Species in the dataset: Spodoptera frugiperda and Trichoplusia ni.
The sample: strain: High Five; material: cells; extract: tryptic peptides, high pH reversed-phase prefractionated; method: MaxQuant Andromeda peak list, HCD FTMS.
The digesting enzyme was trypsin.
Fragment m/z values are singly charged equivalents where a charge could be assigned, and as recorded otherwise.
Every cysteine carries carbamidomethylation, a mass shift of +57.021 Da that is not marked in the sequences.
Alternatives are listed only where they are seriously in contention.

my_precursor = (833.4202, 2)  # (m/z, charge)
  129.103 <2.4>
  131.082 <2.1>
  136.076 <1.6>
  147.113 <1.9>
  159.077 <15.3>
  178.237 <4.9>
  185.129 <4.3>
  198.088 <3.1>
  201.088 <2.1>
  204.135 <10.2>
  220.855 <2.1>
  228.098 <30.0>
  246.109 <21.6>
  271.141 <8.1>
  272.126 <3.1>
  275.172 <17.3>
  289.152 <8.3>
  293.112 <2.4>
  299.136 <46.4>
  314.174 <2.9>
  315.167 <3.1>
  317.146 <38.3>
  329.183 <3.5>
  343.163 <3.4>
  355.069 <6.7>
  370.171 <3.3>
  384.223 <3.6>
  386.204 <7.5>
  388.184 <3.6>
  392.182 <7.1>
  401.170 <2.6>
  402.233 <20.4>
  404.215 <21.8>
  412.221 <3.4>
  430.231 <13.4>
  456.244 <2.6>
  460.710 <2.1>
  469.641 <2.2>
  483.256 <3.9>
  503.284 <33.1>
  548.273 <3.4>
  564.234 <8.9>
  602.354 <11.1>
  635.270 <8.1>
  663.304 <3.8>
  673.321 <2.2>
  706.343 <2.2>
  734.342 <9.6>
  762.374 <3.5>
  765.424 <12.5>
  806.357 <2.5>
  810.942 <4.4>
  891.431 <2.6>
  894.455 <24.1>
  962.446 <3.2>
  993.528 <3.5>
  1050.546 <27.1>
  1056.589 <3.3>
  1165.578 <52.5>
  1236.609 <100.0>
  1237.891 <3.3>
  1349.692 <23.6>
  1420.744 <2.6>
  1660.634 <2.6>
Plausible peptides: {"TGSAIADGVEYVVEAGK": 0.99}
Molecular formula: C72H116N18O27 | Bonds covered: 14 of 16 | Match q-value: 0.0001 | Residues whose order the peaks leave open: T1-G2, E10-Y11
Assignments:
129.103,y1-18
131.082,a2
136.076,immonium Y
147.113,y1
159.077,b2
185.129,internal AI
201.088,internal EA
204.135,y2
228.098,b3-18
246.109,b3
272.126,internal DGV
275.172,y3
289.152,a4
293.112,internal EY
299.136,b4-18
317.146,b4
329.183,internal GSAI
343.163,internal ADGV
386.204,y4-18
392.182,internal VEY
401.170,internal DGVE
402.233,a5
404.215,y4
412.221,b5-18
430.231,b5
483.256,b6-18
503.284,y5
602.354,y6
673.321,b8
894.455,y8
993.528,y9
1050.546,y10
1165.578,y11
1236.609,y12
1349.692,y13
1420.744,y14